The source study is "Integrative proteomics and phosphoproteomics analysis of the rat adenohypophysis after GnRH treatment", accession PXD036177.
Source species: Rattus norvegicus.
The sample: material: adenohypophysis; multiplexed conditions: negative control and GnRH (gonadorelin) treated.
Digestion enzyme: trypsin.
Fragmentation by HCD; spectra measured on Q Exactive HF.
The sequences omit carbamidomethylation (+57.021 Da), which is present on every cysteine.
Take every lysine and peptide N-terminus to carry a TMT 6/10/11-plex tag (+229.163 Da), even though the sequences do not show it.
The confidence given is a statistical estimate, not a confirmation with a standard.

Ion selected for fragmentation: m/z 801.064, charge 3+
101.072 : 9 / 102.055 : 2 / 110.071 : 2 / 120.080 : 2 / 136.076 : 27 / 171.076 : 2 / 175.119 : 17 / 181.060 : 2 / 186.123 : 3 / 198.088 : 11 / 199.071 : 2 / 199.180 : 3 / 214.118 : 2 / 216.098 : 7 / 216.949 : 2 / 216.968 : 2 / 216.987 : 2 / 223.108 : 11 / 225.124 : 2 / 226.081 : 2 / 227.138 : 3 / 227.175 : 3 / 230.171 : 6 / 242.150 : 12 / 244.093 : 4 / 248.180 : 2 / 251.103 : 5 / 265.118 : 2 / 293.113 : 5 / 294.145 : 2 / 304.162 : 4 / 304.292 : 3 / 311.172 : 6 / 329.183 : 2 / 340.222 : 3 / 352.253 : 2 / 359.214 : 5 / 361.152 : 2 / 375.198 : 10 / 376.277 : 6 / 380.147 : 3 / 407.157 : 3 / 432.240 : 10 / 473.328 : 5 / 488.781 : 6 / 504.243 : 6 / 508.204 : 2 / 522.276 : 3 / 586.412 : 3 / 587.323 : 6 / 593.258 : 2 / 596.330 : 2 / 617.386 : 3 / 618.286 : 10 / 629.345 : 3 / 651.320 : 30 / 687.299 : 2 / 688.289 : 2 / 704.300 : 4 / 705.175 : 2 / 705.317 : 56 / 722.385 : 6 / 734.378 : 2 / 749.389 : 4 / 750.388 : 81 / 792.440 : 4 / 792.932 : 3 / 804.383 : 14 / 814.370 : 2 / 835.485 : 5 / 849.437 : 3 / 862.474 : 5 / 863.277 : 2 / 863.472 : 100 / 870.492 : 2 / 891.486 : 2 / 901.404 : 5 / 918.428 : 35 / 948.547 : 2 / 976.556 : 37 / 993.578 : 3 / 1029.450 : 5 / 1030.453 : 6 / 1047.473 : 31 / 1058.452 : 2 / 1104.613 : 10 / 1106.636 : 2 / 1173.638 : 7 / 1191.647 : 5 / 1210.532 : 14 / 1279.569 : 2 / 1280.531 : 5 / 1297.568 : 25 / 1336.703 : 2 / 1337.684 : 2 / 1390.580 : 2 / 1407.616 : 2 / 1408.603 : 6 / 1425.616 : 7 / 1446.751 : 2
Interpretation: EYEVLLQSYENVSNEAER, high, 99%
Mods: only the fixed ones | Chemical formula: C101[13C]4H162N25[15N]O38 | Calculated monoisotopic mass: 2400.1648 Da | From protein: Golgin B1 (Golgb1, G3V6A8) | Location: 1592-1609
Ion assignments:
mz,ion
101.072,immonium Q
102.055,immonium E
136.076,immonium Y
175.119,y1
186.123,int NV-CO
198.088,int QS-H2O
199.180,int LL-CO
214.118,int NV
216.098,int QS
223.108,int SY-CO
226.081,int EN-H2O
227.175,int LL
230.171,tag ion
242.150,int LQ
244.093,int EN
251.103,int SY
265.118,int YE-CO
293.113,int YE
304.162,y2
311.172,int LQS-H2O
329.183,int LQS
359.214,b1
375.198,y3
380.147,int SYE
407.157,int YEN
504.243,y4
508.204,int QSYE
522.276,b2
618.286,y5
651.320,b3
688.289,y6-NH3
705.317,y6
750.388,b4
804.383,y7
863.472,b5
901.404,y8-NH3
918.428,y8
976.556,b6
1030.453,y9-NH3
1047.473,y9
1104.613,b7
1173.638,b8-H2O
1191.647,b8
1210.532,y10
1280.531,y11-NH3
1297.568,y11
1336.703,b9-H2O
1337.684,b9-NH3
1407.616,y12-H2O
1408.603,y12-NH3
1425.616,y12